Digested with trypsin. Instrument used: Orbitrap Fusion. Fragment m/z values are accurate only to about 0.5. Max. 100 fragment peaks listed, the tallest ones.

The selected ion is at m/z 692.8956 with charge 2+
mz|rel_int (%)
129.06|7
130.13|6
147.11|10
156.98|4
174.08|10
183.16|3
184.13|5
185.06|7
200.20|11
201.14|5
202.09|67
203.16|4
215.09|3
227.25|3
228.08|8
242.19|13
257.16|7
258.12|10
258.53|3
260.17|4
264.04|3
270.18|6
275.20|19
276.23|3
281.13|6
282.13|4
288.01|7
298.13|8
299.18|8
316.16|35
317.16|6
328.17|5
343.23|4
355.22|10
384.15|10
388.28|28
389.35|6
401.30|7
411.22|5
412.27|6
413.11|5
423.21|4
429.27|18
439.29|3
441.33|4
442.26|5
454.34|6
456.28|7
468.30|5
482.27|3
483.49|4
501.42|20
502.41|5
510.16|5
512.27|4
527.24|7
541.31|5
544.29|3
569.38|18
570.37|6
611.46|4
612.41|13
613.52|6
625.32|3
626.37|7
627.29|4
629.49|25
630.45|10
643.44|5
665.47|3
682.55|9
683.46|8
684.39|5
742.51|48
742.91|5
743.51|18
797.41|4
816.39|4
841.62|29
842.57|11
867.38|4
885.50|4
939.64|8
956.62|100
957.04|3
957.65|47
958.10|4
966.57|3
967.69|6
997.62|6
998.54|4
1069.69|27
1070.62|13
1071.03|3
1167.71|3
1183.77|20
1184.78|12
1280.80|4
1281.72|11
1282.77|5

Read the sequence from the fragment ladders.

The neutral mass calculated from the precursor m/z 692.8956 and charge 2+ is 1383.777 Da.

With water plus a proton (19.018) as the starting point, the y ladder from the C-terminus reads:
y1 147.11: +128.09 = K/Q
y2 275.20: +128.09 = K/Q
y3 388.28: +113.08 = L/I
y4 501.42: +113.14 = L/I
y5 629.49: +128.07 = K/Q
y6 742.51: +113.02 = L/I
y7 841.62: +99.11 = V
y8 956.62: +115.00 = D
y9 1069.69: +113.07 = L/I
y10 1183.77: +114.08 = N
From the end of the y ladder to the whole peptide (MH+): 201.01 = a mass that would fit N + S

b ladder from the N-terminus, baseline proton = 1.007:
b2 202.09: +201.08 = a mass that would fit N + S
b3 316.16: +114.07 = N
b4 429.27: +113.11 = L/I
b5 544.29: +115.02 = D
b6 643.44: +99.15 = V
b ion 997.62: +354.18 = an unresolved gap
Remaining mass between the last b ion and MH+ - H2O: 369.15 = an unresolved gap

Putting the steps together: {201.08}NLDVL(K/Q)LL(K/Q)(K/Q). This is not a full sequence. L is written for L/I.

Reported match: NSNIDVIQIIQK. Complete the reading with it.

- NS: calculated 201.075, observed 201.08
Peptide mass: 1383.772 Da (calculated).

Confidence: 0.99
Peak labels: 147.11 -> y1 | 174.08 -> a2 | 184.13 -> b2-H2O | 185.06 -> b2-NH3 | 202.09 -> b2 | 257.16 -> y2-H2O | 258.12 -> y2-NH3 | 275.20 -> y2 | 298.13 -> b3-H2O | 299.18 -> b3-NH3 | 316.16 -> b3 | 388.28 -> y3 | 389.35 -> y3 13C | 401.30 -> a4 | 411.22 -> b4-H2O | 412.27 -> b4-NH3 | 429.27 -> b4 | 501.42 -> y4 | 502.41 -> y4 13C | 527.24 -> b5-NH3 | 544.29 -> b5 | 611.46 -> y5-H2O | 612.41 -> y5-NH3 | 613.52 -> y5-NH3 13C | 625.32 -> b6-H2O | 626.37 -> b6-NH3 | 627.29 -> b6-NH3 13C | 629.49 -> y5 | 630.45 -> y5 13C | 643.44 -> b6 | 742.51 -> y6 | 841.62 -> y7 | 842.57 -> y7 13C | 867.38 -> b8-NH3 | 939.64 -> y8-NH3 | 956.62 -> y8 | 997.62 -> b9 | 998.54 -> b9 13C | 1069.69 -> y9 | 1070.62 -> y9 13C | 1183.77 -> y10 | 1184.78 -> y10 13C